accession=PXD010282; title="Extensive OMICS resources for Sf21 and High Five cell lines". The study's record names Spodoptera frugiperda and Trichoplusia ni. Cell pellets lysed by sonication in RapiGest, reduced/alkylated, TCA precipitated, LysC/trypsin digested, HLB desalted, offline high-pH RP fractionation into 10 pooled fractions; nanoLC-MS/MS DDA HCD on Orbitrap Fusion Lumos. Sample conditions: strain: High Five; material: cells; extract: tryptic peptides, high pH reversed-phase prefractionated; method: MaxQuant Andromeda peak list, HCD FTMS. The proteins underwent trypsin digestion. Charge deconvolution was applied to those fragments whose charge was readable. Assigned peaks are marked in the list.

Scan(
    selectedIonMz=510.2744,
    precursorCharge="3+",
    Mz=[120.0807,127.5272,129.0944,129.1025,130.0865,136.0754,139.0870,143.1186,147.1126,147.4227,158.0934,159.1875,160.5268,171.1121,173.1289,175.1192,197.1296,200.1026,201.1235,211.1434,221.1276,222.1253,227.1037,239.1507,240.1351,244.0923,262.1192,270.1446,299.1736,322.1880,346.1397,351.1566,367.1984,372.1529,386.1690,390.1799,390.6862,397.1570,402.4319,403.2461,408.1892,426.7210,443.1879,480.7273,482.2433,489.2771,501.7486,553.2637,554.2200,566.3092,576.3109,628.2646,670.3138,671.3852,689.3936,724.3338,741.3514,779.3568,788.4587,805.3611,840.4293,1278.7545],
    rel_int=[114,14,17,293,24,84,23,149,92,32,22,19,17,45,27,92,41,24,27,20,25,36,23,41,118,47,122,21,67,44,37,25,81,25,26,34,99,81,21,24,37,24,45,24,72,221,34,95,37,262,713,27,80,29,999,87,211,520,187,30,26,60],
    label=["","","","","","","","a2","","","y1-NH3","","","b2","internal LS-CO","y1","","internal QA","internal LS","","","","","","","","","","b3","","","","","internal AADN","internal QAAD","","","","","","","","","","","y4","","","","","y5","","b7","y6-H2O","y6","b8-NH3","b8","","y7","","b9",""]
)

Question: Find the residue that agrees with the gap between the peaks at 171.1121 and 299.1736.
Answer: Measured gap 128.0615 versus residue mass 128.0586: a match to glutamine (Q).

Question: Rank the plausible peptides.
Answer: GLQAADNAVLSSLNR - high